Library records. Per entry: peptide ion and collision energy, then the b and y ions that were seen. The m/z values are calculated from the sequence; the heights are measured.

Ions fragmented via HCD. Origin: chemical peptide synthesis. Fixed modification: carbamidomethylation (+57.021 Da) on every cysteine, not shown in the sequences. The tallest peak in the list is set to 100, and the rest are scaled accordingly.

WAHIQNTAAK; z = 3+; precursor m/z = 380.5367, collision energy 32
145.097 4 y3^2+
147.113 100 y1
195.621 2 y4^2+
218.150 80 y2
254.637 17 b4^2+
258.124 2 b2
289.187 44 y3
373.214 1 y7^2+
390.235 30 y4
395.183 45 b3
441.743 34 y8^2+
477.262 20 y9^2+
504.278 39 y5
508.267 19 b4
632.336 33 y6
636.325 8 b5
745.420 47 y7
750.368 4 b6

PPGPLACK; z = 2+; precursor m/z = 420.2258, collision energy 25
147.113 9 y1
195.113 4 b2
252.134 3 b3
294.662 5 y5^2+
307.143 7 y2
323.173 3 y6^2+
371.699 100 y7^2+
378.181 6 y3
462.271 5 b5
491.265 2 y4
533.308 13 b6
588.317 10 y5
645.339 24 y6
693.339 13 b7
742.392 73 y7

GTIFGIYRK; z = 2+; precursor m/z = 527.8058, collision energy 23
147.113 5 y1
159.076 5 b2
272.160 19 b3
303.214 4 y2
392.229 43 y6^2+
419.229 7 b4
448.771 54 y7^2+
454.753 3 b8^2+
466.277 17 y3
476.250 3 b5
499.295 10 y8^2+
579.361 11 y4
589.334 2 b6
636.383 96 y5
783.451 100 y6
896.535 11 y7
908.499 6 b8

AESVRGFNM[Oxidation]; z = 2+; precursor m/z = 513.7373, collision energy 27
166.053 32 y1
201.087 50 b2
280.096 17 y2
288.119 7 b3
370.181 1 y6^2+
387.187 1 b4
413.697 7 y7^2+
427.165 1 y3
431.214 2 b8^2+
478.219 3 y8^2+
484.186 3 y4
543.289 11 b5
600.310 3 b6
640.287 14 y5
739.356 12 y6
747.378 21 b7
826.388 100 y7
861.421 34 b8
955.430 3 y8

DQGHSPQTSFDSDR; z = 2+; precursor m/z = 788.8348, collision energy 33
175.119 16 y1
244.093 4 b2
290.146 1 y2
377.178 21 y3
438.173 29 b4
492.205 3 y4
525.205 40 b5
526.736 3 y9^2+
570.252 2 y10^2+
622.258 1 b6
638.781 13 y11^2+
639.273 10 y5
667.292 11 y12^2+
726.305 8 y6
731.321 10 y13^2+
750.317 2 b7
827.353 9 y7
938.396 3 b9
955.412 5 y8
1052.464 100 y9
1085.465 1 b10
1139.496 47 y10
1200.492 3 b11
1276.555 3 y11
1333.577 6 y12
1402.551 3 b13

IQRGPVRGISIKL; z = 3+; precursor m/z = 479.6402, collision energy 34
132.102 31 y1
242.150 5 b2
260.197 15 y2
398.251 4 b3
404.251 6 b7^2+
432.762 4 b8^2+
455.272 2 b4
460.313 1 y4
489.304 6 b9^2+
520.335 1 y10^2+
532.820 100 b10^2+
589.362 45 b11^2+
598.385 19 y11^2+
651.394 2 b6
653.409 65 b12^2+
662.415 32 y12^2+
1064.632 2 b10

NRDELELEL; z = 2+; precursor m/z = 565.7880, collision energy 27
132.102 20 y1
261.145 8 y2
271.151 1 b2
314.656 2 b5^2+
374.229 5 y3
379.177 10 b6^2+
435.719 8 b7^2+
500.241 6 b8^2+
503.271 1 y4
515.221 6 b4
628.305 19 b5
757.348 100 b6
870.432 89 b7
999.474 52 b8

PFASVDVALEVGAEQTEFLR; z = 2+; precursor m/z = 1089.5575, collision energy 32
175.119 25 y1
245.128 51 b2
288.203 6 y2
316.166 59 b3
403.198 36 b4
435.271 7 y3
502.266 7 b5
617.293 69 b6
665.362 16 y5
716.361 32 b7
787.398 21 b8
793.420 18 y6
900.483 8 b9
922.463 19 y7
993.500 26 y8
1029.525 7 b10
1050.521 100 y9
1149.590 66 y10
1278.632 55 y11
1391.717 44 y12
1462.754 58 y13
1676.849 17 y15

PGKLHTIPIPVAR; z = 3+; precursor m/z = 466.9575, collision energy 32
155.081 2 b2
175.119 9 y1
221.642 11 y4^2+
246.156 3 y2
267.163 1 b5^2+
283.176 1 b3
317.687 11 b6^2+
326.711 3 y6^2+
345.224 5 y3
374.229 17 b7^2+
396.261 1 b4
422.756 4 b8^2+
442.277 88 y4
479.298 1 b9^2+
502.306 1 y9^2+
533.319 5 b5
555.361 6 y5
634.367 5 b6
652.414 100 y6
747.451 9 b7
765.498 4 y7
866.546 1 y8

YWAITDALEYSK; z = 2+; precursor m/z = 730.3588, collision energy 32
147.113 4 y1
234.145 9 y2
350.150 77 b2
397.208 26 y3
421.187 41 b3
526.251 21 y4
635.319 1 b5
639.335 11 y5
710.372 17 y6
825.399 16 y7
926.447 62 y8
1039.531 46 y9
1110.568 100 y10
1296.647 6 y11

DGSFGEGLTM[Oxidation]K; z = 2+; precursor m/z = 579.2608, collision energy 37
147.113 25 y1
173.056 99 b2
260.088 83 b3
294.148 68 y2
395.196 81 y3
407.156 1 b4
449.721 3 y8^2+
464.178 2 b5
508.280 11 y4
565.301 63 y5
650.242 1 b7
694.344 21 y6
751.365 100 y7
898.434 18 y8
985.466 2 y9